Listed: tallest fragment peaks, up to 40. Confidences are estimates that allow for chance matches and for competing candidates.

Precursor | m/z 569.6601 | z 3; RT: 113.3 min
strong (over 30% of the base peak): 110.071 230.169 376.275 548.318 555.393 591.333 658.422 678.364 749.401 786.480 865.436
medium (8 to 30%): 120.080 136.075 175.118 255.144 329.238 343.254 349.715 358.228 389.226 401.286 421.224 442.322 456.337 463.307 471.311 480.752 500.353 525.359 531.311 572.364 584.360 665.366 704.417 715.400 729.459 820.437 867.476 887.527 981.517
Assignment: [+229.1629]-AFTEAATGASAVIIR (firm, 99%)
Theoretical neutral mass: 1705.9566 Da; Error: +1.1 ppm; Cleavages seen: 9 of 14; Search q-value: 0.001; Protein match: Vacuolar protein sorting 13 homolog A (VPS13A, A0ABI7YWS2); Protein's organism: Felis catus; Neutral mass: 1705.958 Da; Residues the ladder does not order: A1-E4, S10-A11
Matched peaks: y1+ = 175.118; y3+ = 401.286; y4+ = 500.353; y6+ = 658.422; y7+ = 729.459; y8+ = 786.480; y9+ = 887.527; b4+ = 678.364; b5+ = 749.401; b6+ = 820.437; b3-H2O+ = 531.311; imm F = 120.080; whole tag = 230.169

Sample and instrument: The sample was taken from Felis catus. Sample details: material: kidney cortex. Digestion enzyme: trypsin. Which instrument? Orbitrap Fusion Lumos.